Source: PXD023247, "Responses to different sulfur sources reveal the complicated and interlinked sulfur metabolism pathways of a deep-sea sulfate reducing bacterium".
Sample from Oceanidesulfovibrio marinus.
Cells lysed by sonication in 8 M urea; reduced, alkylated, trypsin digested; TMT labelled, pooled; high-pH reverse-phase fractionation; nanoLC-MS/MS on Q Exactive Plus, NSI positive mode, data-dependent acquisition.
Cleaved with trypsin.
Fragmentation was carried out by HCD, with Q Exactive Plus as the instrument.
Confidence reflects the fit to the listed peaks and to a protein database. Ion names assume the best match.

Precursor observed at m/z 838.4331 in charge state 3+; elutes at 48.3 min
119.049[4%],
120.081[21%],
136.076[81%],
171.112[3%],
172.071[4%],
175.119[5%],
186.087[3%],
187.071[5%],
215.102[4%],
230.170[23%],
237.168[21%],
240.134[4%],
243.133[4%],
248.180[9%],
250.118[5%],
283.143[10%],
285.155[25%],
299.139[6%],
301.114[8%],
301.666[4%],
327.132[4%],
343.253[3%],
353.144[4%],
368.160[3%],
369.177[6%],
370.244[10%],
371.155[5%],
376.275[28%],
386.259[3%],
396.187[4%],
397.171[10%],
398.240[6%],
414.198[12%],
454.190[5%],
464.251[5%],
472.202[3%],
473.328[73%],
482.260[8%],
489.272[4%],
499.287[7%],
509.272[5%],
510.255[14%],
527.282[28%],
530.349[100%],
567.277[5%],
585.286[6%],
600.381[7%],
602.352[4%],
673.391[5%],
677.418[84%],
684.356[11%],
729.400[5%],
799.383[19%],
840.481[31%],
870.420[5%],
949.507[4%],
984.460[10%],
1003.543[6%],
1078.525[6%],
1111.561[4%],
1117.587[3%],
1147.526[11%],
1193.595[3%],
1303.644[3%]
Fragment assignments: y1 376.275 | y2 473.328 | y2²⁺ 237.168 | y3 530.349 | y4 677.418 | y5 840.481 | y6 1003.543 | y7 1117.587 | y9 1303.644 | b2 171.112 | b3 285.155 | b4 398.240 | b5 527.282 | b11 1111.561 | b5-H2O 509.272 | b5-NH3 510.255 | b12-NH3 1193.595 | a4 370.244 | a5 499.287 | int(GN) 172.071 | int(AN) 186.087 | int(DA) 187.071 | int(VD) 215.102 | int(LE) 243.133 | int(YY-CO) 299.139 | int(DAN) 301.114 | int(YY) 327.132 | int(YFG) 368.160 | int(EPGS) 371.155 | int(GNLE) 414.198 | int(PGSET) 472.202 | int(PGSETL) 585.286 | imm F 120.081 | imm Y 136.076 | intact tag 230.170
Top candidate: LGNLEPGSETLVDANYYFGPK[TMT6plex] 99%
Modified residues: a TMT 6/10/11-plex tag on K21; Mass error: +3.4 ppm; Share of listed intensity explained: 78%; Bond coverage: 13 of 20; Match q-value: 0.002; From protein: Membrane protein insertase YidC (yidC, A0A6P1ZLU5); Protein's organism: Oceanidesulfovibrio marinus; Measured neutral mass: 2512.277 Da